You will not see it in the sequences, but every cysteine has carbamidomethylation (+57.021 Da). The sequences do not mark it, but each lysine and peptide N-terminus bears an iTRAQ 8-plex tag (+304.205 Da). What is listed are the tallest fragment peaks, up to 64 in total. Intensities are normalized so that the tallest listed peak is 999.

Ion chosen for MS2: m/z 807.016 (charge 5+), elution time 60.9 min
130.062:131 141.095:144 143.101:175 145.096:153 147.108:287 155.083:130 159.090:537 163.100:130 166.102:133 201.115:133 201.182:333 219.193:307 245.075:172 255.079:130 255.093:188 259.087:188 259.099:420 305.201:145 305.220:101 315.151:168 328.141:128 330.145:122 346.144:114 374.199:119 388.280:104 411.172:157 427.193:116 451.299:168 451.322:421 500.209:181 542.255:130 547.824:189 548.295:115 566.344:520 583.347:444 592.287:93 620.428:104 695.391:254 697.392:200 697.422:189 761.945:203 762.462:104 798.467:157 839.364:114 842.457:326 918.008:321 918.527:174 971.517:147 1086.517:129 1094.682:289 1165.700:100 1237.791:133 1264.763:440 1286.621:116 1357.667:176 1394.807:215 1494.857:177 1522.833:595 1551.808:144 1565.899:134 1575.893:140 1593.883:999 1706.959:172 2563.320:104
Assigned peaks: 159.090 -> immonium W, 451.322 -> y1, 566.344 -> y2, 695.391 -> y3, 697.422 -> b7++, 842.457 -> y4, 971.517 -> y5, 1086.517 -> y6, 1264.763 -> b6, 1286.621 -> y8, 1357.667 -> y9, 1575.893 -> b9-NH3
Proposed peptides:
1) KIDDAIEQAIQWLDANQLAEADEFEDK | fairly high
Chemical formula: C157[13C]21H280N43[15N]3O59 | Calculated mass: 4030.0939 Da | Matched intensity: 25% | Bond coverage: 10 of 26 | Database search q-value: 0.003 | Organism: Arachis hypogaea | Order not fixed by the main ion series: K1-I6, Q8-L18, E20-A21

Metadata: The material is from Arachis hypogaea. The peptides come from proteins digested with trypsin. For these measurements the instrument was TripleTOF 5600.